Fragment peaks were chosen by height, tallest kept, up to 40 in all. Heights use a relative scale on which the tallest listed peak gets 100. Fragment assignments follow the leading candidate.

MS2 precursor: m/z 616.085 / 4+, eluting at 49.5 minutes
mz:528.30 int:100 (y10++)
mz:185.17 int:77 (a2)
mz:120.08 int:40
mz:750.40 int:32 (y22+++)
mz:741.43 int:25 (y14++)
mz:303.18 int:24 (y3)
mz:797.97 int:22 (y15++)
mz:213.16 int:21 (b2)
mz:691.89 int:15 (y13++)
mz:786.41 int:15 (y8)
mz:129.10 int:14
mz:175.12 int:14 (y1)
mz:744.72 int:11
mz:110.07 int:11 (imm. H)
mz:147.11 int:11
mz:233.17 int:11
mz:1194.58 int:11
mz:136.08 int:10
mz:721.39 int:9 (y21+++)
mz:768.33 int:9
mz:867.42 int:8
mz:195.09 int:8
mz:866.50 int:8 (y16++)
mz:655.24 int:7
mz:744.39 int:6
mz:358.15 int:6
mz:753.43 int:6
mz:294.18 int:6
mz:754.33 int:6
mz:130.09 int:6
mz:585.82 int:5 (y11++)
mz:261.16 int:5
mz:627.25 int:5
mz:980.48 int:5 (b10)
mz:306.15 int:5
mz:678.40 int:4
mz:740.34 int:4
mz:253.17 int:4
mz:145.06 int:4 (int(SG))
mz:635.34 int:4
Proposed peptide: LVSGGSDNHLVLVDLRPLGTDGAR, 99%
PTMs: none | Calculated mass: 2460.3085 Da | Share of listed intensity explained: 65% | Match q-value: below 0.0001 | Order not shown by the fragments: L1-V2, G4-N8, L12-V13, L15-R16, P17-D21, G22-A23

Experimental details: enzyme=trypsin. Fragmentation = HCD.